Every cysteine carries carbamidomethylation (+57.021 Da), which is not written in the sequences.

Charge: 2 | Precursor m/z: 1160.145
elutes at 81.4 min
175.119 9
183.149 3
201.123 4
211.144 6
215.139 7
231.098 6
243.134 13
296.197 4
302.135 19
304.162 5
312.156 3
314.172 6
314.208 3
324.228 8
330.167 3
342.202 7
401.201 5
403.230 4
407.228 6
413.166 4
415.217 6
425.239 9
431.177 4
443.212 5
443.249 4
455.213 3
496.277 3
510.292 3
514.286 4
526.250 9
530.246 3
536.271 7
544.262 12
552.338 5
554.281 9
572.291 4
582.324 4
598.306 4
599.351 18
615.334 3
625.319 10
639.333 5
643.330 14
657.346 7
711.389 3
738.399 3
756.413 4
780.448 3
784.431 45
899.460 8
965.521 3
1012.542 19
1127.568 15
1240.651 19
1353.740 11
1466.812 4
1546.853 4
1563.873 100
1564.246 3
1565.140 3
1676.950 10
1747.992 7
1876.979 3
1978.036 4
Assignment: ELVTEALPLLLDLDGQPVVER
Reliability: very strong
Modified residues: none
Elemental formula: C104H175N25O34
Calculated monoisotopic mass: 2318.2733 Da
Explained intensity: 82%
Bond coverage: 17 of 20
From protein: Leucine-rich repeat-containing protein 46 (LRRC46, Q96FV0)
Position in protein: 152-172
Order not fixed by the main ion series: E1-L2, G15-Q16, P17-V18
Peak assignments:
  175.119 y1+
  183.149 int LP-CO
  201.123 int VT
  211.144 int LP
  215.139 a2+
  231.098 int TE
  243.134 b2+
  296.197 int PVV
  302.135 int TEA
  304.162 y2+
  312.156 int VTE-H2O
  314.172 int EAL
  314.208 a3+
  324.228 int LPL
  330.167 int VTE
  342.202 b3+
  401.201 int VTEA
  403.230 y3+
  415.217 int TEAL
  425.239 b4-H2O+
  443.249 b4+
  552.338 int PLLLD
  554.281 b5-H2O+
  572.291 b5+
  582.324 y5-NH3+
  599.351 y5+
  615.334 a6+
  625.319 b6-H2O+
  643.330 b6+
  738.399 b7-H2O+
  756.413 b7+
  784.431 y7+
  899.460 y8+
  1012.542 y9+
  1127.568 y10+
  1240.651 y11+
  1353.740 y12+
  1466.812 y13+
  1546.853 y14-NH3+
  1563.873 y14+
  1676.950 y15+
  1747.992 y16+

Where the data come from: The sample was taken from Homo sapiens. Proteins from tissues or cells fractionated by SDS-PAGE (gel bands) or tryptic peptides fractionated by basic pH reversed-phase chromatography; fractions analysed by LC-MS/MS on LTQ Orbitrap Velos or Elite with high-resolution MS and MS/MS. Cleaved with trypsin. MS2 fragmentation method: HCD.